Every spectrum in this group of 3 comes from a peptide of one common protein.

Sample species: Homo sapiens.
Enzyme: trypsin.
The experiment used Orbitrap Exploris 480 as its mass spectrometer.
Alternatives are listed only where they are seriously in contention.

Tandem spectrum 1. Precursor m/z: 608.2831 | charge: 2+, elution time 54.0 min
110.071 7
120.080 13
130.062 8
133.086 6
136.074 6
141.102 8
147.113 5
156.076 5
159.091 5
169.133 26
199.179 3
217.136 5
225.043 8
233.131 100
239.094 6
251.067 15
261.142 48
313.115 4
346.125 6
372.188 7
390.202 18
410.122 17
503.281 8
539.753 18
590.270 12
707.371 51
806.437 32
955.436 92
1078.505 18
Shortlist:
- M[Oxidation]IC[Methylthio]VGFLEGGK (0.99)
Annotated peaks:
  120.080 imm F
  147.113 y(1)
  233.131 a(2)
  346.125 b(3)-CH4SO
  372.188 y(4)-H2O
  390.202 y(4)
  410.122 b(3)
  503.281 y(5)
  707.371 y(7)
  806.437 y(8)
  955.436 y(9)

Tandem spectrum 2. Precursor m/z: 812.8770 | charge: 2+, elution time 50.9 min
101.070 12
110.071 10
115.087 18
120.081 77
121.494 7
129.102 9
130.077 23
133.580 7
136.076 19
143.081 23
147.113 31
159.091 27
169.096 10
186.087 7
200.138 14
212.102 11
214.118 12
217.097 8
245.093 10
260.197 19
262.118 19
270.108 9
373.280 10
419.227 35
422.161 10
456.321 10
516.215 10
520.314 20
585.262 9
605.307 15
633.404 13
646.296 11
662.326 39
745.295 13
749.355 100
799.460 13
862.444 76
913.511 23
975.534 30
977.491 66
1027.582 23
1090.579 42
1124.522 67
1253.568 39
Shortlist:
- AAAGTEC[Methylthio]LISGWGNTK (0.99)
Annotated peaks:
  115.087 a(2)
  129.102 y(1)-H2O
  143.081 b(2)
  147.113 y(1)
  159.091 imm W
  214.118 b(3)
  419.227 y(4)
  605.307 y(5)
  662.326 y(6)
  745.295 b(8)-H2O
  749.355 y(7)
  862.444 y(8)
  975.534 y(9)
  1124.522 y(10)
  1253.568 y(11)

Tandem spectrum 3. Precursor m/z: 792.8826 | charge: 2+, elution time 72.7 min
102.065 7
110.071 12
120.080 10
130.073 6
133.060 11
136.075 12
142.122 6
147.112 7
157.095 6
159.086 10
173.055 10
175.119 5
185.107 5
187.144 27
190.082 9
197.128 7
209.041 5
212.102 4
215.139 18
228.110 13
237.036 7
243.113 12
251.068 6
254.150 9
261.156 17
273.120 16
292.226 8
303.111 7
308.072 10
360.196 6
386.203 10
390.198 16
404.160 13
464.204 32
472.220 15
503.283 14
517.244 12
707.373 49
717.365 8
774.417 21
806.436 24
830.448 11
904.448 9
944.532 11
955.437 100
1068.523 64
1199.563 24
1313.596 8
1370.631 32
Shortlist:
- ITGNMIC[Methylthio]VGFLEGGK (0.99)
Annotated peaks:
  120.080 imm F
  147.112 y(1)
  187.144 a(2)
  197.128 b(2)-H2O
  215.139 b(2)
  254.150 b(3)-H2O
  261.156 y(3)
  273.120 internal TGN
  303.111 internal GNM
  386.203 b(4)
  390.198 y(4)
  404.160 internal TGNM
  503.283 y(5)
  517.244 b(5)
  707.373 y(7)
  806.436 y(8)
  955.437 y(9)
  1068.523 y(10)
  1199.563 y(11)
  1313.596 y(12)
  1370.631 y(13)

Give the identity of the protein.
Trypsin (P00761, Sus scrofa).

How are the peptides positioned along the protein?
AAAGTECLISGWGNTK (118-133), ITGNMICVGFLEGGK (164-178), MICVGFLEGGK (168-178).

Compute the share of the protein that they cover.
Coverage = 31/231 residues = 13%.